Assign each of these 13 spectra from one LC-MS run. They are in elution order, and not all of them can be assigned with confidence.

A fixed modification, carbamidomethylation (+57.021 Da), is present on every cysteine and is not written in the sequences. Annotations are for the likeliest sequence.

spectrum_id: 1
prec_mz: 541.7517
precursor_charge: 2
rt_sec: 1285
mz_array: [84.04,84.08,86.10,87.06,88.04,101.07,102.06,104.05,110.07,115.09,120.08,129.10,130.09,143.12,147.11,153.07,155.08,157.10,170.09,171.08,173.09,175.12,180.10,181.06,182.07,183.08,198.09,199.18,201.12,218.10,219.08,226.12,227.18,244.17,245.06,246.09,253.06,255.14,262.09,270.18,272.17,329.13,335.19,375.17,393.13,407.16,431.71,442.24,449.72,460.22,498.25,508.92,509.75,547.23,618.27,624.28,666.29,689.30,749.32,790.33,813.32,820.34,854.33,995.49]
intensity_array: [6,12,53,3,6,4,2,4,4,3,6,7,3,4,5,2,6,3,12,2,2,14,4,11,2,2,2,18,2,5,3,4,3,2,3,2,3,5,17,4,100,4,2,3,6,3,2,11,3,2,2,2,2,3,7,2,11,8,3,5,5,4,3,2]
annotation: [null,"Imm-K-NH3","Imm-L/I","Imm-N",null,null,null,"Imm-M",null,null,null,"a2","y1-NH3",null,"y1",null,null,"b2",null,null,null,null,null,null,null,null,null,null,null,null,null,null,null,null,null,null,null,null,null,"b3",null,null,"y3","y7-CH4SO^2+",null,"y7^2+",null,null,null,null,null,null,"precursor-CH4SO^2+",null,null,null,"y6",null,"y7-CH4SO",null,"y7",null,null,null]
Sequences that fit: {"VGLM(ox)GCNSTK": "99%"}
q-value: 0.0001
Species: Sparus aurata
Measured neutral mass: 1081.489 Da
Another precursor seems to contribute: NM(ox)MAACDPR [z=2] - y1 175.12, b2 262.09, y2 272.17, b3 393.13, y4 547.23, y5 618.27, y6 689.30, y7 820.34

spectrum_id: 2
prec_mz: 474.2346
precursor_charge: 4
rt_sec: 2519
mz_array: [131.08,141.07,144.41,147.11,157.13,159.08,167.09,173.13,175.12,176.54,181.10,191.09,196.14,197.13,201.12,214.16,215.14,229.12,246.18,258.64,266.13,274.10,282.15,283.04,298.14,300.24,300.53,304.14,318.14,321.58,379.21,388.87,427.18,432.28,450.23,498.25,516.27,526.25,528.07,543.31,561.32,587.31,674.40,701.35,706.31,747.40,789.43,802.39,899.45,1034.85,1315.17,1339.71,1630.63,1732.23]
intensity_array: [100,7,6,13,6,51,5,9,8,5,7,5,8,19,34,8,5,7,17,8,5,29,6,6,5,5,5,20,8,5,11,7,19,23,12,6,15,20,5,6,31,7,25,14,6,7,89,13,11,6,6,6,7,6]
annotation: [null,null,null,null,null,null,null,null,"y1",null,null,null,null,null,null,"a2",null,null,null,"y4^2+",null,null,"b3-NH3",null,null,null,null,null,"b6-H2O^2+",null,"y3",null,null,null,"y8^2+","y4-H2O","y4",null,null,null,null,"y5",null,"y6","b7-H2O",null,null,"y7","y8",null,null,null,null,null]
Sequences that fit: {"QLGCGHAISAPTNAHFGR": "90%"}
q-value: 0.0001
Measured neutral mass: 1892.909 Da

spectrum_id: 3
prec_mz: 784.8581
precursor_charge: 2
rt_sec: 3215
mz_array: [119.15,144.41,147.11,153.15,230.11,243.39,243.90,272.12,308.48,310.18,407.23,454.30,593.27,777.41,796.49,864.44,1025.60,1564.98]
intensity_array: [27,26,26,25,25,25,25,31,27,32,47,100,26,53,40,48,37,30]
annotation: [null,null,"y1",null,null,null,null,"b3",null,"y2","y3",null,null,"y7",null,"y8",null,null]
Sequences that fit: {"SPSCCLSPVSSPYK": "90%"}
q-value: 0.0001
Species: Sparus aurata
Measured neutral mass: 1567.702 Da

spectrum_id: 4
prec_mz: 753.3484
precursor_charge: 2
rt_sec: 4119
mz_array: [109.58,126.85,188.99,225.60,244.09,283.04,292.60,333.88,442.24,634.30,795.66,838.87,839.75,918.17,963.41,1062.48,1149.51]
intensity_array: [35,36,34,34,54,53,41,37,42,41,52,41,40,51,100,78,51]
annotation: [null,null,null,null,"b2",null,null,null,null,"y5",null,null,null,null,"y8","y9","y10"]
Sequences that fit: {"QDLSVEEACELGR": "90%"}
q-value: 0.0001
Species: Sparus aurata
Measured neutral mass: 1504.682 Da

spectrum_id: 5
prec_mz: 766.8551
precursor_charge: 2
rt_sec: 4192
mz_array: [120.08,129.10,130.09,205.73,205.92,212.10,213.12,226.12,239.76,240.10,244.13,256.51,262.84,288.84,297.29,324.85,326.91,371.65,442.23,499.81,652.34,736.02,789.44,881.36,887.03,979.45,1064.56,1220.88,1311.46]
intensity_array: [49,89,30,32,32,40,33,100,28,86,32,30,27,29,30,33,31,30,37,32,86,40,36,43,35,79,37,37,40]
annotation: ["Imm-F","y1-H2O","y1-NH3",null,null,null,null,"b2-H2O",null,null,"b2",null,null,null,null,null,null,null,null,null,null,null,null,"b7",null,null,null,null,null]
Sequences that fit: {"KDTCNFDKEFTK": "60%", "anything else": "40%"}
Measured neutral mass: 1531.696 Da

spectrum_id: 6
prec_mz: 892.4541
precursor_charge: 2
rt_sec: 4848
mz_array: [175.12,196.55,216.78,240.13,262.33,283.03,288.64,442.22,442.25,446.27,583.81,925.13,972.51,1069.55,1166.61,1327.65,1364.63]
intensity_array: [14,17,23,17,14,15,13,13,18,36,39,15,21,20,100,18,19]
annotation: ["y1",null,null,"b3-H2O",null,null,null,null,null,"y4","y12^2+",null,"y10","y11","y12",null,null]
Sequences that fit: {"IGSVTCPPGSPLGDGLTR": "90%"}
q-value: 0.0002
Species: Sparus aurata
Measured neutral mass: 1782.894 Da

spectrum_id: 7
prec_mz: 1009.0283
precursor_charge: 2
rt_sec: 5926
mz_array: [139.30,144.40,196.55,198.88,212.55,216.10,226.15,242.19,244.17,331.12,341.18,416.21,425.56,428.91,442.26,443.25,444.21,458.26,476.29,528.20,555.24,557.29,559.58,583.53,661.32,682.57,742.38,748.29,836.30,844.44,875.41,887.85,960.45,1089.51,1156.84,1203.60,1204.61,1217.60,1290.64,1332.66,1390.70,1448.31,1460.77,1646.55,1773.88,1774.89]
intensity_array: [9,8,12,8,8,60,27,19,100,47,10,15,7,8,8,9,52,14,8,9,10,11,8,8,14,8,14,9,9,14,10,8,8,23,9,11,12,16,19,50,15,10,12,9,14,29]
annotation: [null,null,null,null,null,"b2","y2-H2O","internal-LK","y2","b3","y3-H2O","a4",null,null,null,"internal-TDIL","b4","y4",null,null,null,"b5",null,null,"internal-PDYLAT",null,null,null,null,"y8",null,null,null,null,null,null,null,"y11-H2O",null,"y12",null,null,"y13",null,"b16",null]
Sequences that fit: {"NTDILKPDYLATVDVDPK": "90%"}
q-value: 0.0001
Species: Sparus aurata
Measured neutral mass: 2016.042 Da

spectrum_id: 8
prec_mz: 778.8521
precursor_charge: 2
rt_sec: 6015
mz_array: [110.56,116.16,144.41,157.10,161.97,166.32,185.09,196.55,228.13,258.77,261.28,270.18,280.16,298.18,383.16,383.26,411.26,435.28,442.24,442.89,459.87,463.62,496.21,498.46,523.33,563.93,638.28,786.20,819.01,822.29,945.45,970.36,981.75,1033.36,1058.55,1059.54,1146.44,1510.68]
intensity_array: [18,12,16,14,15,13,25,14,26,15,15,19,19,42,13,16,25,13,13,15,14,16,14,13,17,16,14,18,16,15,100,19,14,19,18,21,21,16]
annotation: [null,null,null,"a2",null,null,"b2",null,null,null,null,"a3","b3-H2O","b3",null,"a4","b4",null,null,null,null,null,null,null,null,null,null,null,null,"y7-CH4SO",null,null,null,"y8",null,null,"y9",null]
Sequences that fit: {"SPLIIFSDCDM(ox)DK": "90%"}
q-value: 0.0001
Measured neutral mass: 1555.690 Da

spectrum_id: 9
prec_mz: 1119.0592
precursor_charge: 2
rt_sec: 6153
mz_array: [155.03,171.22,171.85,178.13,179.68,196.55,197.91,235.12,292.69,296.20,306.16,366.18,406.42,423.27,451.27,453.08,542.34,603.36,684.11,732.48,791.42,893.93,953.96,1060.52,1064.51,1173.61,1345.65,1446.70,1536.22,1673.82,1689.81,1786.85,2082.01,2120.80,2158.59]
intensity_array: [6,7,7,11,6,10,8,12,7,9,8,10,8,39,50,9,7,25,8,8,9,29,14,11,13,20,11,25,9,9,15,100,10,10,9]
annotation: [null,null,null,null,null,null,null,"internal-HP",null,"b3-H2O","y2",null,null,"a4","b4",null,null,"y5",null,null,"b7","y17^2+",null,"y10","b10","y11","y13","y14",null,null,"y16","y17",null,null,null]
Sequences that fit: {"ITVHPGWTGDLGNGNDIAIMR": "90%"}
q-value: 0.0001
Measured neutral mass: 2236.104 Da

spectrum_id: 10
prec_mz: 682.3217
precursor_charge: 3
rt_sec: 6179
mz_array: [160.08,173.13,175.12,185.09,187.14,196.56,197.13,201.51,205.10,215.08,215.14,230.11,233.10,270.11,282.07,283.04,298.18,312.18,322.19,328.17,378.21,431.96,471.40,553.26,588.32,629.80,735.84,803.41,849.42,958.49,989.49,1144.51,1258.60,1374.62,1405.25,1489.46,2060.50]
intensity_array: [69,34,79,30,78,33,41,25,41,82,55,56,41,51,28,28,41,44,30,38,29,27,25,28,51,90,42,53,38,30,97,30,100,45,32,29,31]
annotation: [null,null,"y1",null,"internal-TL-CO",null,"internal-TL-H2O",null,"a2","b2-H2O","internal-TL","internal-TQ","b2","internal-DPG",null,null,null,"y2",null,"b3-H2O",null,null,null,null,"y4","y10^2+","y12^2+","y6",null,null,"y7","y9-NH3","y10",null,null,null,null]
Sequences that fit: {"MTLTQPDPGDWNTYLHR": "99%"}
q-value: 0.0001
Species: Sparus aurata
Measured neutral mass: 2043.943 Da

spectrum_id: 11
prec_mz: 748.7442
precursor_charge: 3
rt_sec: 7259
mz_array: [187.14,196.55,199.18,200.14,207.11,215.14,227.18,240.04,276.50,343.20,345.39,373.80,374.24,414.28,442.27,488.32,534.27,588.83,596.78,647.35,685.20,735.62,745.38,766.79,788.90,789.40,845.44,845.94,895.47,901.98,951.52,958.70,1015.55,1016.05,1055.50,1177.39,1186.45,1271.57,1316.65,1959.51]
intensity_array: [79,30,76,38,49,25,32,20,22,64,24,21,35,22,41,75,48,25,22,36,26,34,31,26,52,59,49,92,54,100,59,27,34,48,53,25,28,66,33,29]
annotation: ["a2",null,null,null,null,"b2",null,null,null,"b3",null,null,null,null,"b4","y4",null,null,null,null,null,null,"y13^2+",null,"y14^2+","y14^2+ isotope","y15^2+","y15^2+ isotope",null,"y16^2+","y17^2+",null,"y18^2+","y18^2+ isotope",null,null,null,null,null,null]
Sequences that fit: {"TLQVLLSANESTLRDDISLR": "90%"}
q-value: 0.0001
Species: Sparus aurata
Measured neutral mass: 2243.211 Da

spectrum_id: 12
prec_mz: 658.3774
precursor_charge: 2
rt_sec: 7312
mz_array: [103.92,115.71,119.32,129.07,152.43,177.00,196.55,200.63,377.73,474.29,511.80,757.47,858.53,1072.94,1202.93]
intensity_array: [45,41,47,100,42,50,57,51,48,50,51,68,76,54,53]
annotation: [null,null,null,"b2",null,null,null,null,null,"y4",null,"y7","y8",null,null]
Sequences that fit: {"GAESLTALVLDVK": "90%"}
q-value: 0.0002
Species: Sparus aurata
Measured neutral mass: 1314.740 Da

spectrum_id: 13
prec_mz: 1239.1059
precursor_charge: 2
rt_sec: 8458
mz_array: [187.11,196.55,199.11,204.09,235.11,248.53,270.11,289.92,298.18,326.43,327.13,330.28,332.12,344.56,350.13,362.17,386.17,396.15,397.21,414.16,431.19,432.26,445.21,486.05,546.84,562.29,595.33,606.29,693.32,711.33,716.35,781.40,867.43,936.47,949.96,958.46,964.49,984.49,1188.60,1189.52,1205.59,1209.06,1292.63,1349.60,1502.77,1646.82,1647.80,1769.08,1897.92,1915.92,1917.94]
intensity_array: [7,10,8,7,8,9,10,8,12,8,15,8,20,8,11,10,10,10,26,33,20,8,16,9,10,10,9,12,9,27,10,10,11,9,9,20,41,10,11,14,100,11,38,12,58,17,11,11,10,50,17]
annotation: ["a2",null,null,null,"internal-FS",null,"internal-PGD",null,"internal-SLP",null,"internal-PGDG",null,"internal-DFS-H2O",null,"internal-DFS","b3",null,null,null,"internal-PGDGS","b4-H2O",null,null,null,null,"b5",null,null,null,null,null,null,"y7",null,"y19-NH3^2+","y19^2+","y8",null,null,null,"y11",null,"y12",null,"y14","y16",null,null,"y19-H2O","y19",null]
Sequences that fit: {"VDFSLPGDGSPLSPGSPSWANYVK": "90%"}
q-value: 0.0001
Species: Sparus aurata
Measured neutral mass: 2476.197 Da

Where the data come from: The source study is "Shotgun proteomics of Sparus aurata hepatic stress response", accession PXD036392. Organism: Sparus aurata. Experimental condition: material: liver; trial: net handling; time: 45 days. Cleavage enzyme: trypsin. The measurements were made on Q Exactive.